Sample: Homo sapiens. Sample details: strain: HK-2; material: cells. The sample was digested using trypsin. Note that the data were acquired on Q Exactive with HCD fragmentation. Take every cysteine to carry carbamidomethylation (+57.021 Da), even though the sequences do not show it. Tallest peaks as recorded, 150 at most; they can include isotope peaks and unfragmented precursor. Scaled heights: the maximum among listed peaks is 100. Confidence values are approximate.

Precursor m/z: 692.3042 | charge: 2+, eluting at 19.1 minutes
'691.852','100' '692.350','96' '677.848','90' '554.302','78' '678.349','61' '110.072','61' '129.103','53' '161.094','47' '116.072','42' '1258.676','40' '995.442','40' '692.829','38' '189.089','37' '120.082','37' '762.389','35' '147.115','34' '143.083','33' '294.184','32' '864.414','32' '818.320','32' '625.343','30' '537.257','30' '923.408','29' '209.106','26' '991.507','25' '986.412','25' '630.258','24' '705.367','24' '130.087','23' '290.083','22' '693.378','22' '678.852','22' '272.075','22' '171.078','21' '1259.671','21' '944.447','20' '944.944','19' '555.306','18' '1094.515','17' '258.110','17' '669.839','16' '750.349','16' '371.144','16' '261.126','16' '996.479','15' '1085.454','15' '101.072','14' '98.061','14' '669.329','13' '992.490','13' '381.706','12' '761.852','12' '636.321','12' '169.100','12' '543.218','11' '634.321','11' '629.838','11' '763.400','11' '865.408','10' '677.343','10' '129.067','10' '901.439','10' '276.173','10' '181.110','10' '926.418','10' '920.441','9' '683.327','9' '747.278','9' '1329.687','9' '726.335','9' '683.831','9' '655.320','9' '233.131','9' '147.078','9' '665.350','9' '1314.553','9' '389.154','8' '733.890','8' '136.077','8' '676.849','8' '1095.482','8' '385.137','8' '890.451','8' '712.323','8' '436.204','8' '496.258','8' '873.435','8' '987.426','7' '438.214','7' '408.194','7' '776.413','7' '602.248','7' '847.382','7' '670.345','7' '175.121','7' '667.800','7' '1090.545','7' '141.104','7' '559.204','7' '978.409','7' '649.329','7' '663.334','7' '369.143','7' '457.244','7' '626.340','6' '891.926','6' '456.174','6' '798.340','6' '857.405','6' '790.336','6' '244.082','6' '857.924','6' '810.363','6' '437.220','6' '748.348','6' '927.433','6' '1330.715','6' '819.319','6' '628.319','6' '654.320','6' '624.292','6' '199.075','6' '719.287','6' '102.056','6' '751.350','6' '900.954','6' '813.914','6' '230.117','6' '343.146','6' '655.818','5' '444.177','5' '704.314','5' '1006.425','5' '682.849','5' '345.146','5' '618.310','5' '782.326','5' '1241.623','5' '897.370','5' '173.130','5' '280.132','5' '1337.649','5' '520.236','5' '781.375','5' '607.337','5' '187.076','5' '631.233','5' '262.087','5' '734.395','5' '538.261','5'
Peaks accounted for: 175.12 y1, 276.17 y2, 436.20 y3, 537.26 y4, 636.32 y5, 750.35 y6, 864.41 y7, 995.44 y8, 1094.52 y9, 290.08 b2, 389.15 b3, 618.31 y5-H2O, 847.38 y7-NH3, 978.41 y8-NH3, 272.08 b2-H2O, 371.14 b3-H2O, 102.06 a1, 262.09 a2, 538.26 y4 M+1, 751.35 y6 M+1
Candidate: ECVMNNVTCTR, good, 90%
Elemental formula: C52H90N18O20S3
Calculated mass: 1382.5741 Da
Precursor error: +14.3 ppm
Intensity explained: 12%
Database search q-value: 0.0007
Organism: Homo sapiens